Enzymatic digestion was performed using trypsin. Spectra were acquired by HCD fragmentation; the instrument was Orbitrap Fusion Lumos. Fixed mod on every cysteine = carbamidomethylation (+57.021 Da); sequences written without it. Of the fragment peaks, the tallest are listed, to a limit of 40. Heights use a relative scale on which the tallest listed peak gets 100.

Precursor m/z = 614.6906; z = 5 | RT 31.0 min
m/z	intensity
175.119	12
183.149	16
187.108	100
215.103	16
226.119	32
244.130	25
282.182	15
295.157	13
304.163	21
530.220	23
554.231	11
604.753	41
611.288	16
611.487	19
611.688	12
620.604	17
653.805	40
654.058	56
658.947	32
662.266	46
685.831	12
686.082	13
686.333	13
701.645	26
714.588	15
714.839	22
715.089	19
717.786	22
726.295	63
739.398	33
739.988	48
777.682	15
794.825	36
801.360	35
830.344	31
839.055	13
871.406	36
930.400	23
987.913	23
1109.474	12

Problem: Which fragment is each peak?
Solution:
ion	m/z
y1	175.12
a2	187.11
b2	215.10
DK internal	244.13
PLA internal	282.18
y4^2+	295.16
y2	304.16
y12^3+	530.22
y8^2+	554.23
y9^2+	604.75
parent-17^5+	611.29
parent-17^5+ isotope	611.49
parent-17^5+ 2nd isotope	611.69
y15^3+	620.60
y16^3+	658.95
y10^2+	662.27
y17^3+	701.65
y11-17^2+	717.79
y11^2+	726.30
b7	739.40
y18^3+	739.99
y19^3+	777.68
y12^2+	794.83
y20^3+	801.36
y13^2+	830.34
y21^3+	839.06
y22^3+	871.41
y15^2+	930.40
y16^2+	987.91
y18^2+	1109.47

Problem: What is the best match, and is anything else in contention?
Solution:
1. DVDKPLAIDKDSLAHQDTCENDREER | confident

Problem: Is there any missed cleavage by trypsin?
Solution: The sequence shows 2: after K10 and R23.

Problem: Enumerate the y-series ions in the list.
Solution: y1, y2, y4, y8, y9, y10, y11, y12, y13, y15, y16, y17, y18, y19, y20, y21 and y22.

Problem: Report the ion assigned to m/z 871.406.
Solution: At m/z 871.406 the ion is y22^3+, which denotes the last 22 residues (PLAIDKDSLAHQDTCENDREER), charge 3+.